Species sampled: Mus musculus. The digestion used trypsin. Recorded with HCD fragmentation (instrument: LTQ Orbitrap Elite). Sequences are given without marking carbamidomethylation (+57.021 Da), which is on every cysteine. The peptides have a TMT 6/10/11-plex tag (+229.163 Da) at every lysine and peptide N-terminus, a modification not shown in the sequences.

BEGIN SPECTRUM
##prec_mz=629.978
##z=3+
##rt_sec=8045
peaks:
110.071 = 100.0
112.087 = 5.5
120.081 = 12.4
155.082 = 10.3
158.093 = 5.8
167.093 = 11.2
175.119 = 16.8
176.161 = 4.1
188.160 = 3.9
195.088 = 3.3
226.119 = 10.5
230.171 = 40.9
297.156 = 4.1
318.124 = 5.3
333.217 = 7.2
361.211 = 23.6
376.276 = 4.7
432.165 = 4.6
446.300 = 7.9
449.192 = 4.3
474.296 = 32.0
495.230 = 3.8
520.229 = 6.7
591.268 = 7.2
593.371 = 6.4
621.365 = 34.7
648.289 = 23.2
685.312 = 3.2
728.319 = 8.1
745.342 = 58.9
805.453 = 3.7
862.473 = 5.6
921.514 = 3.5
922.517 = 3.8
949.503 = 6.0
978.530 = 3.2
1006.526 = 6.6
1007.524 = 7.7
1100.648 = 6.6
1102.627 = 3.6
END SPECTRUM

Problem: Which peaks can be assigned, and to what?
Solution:
- immonium H, 110.07
- immonium R-NH3, 112.09
- immonium F, 120.08
- int. PG, 155.08
- y1-NH3, 158.09
- int. GH-CO, 167.09
- y1, 175.12
- int. GH, 195.09
- int. PGA, 226.12
- intact tag, 230.17
- int. PGAA, 297.16
- y2-NH3, 318.12
- a1, 333.22
- b1, 361.21
- y4-NH3, 432.17
- a2, 446.30
- y4, 449.19
- b2, 474.30
- y5, 520.23
- y6, 591.27
- a3, 593.37
- b3, 621.37
- y7, 648.29
- y8-NH3, 728.32
- y8, 745.34
- b5, 805.45
- b6, 862.47
- a7, 921.51
- a7+i, 922.52
- b7, 949.50
- a8, 978.53
- b8, 1006.53
- b8+i, 1007.52

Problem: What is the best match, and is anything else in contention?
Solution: MIFPSGSGHPGAAGGCR, 0.99